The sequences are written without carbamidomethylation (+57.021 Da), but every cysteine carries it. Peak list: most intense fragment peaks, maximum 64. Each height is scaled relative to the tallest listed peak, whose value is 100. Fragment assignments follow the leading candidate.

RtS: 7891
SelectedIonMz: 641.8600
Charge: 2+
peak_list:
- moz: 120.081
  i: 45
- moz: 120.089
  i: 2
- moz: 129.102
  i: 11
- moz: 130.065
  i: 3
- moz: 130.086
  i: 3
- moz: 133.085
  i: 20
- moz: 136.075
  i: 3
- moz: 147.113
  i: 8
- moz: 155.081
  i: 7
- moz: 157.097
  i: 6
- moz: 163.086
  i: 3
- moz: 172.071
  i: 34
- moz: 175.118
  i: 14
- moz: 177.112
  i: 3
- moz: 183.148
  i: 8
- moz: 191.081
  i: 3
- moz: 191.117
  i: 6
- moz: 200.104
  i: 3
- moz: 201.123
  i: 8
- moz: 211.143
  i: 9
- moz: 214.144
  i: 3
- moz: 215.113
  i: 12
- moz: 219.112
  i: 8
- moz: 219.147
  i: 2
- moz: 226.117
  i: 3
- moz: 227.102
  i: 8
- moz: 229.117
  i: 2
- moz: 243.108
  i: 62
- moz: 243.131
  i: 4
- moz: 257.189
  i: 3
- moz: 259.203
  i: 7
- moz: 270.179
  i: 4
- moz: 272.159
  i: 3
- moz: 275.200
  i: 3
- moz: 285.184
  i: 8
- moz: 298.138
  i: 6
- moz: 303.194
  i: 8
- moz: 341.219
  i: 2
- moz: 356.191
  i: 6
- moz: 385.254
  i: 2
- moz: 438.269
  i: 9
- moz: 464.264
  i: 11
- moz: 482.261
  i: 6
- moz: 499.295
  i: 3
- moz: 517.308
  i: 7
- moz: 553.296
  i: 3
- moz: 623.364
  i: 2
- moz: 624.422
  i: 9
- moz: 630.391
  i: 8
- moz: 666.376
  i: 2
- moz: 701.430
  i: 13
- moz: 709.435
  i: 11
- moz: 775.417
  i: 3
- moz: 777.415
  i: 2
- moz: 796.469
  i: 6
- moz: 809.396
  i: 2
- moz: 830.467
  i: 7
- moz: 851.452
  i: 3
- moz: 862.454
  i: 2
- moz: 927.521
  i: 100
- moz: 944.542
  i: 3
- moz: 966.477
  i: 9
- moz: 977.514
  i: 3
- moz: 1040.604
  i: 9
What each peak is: 927.52 is y9, 243.11 is b3, 172.07 is b2, 175.12 is y1, 701.43 is y7, 215.11 is a3, 464.26 is y9(2+), 1040.60 is y10, 211.14 is int. LP, 227.10 is int. PE, 201.12 is int. LS, 183.15 is int. LP-CO, 630.39 is y6, 830.47 is y8, 517.31 is y5, 298.14 is int. PEA, 356.19 is b4, 482.26 is int. PEAIA, 272.16 is int. ALS, 499.30 is y5-H2O, 553.30 is int. PEAIAA
Suggested sequence: (carb)-AGALPEAIAALSR, highly likely, 90%
Monoisotopic mass: 1281.7041 Da
Error: +1.0 ppm
Cleavages seen: 8 of 12
Protein: Tubulin epsilon and delta complex protein 1 (TEDC1, Q86SX3)
Organism: Homo sapiens
Measured neutral mass: 1281.705 Da
Stretches of unproven order: A1-G2, A9-S12

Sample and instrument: The sample originates from Homo sapiens. The enzyme used for digestion was trypsin. Acquired with HCD fragmentation.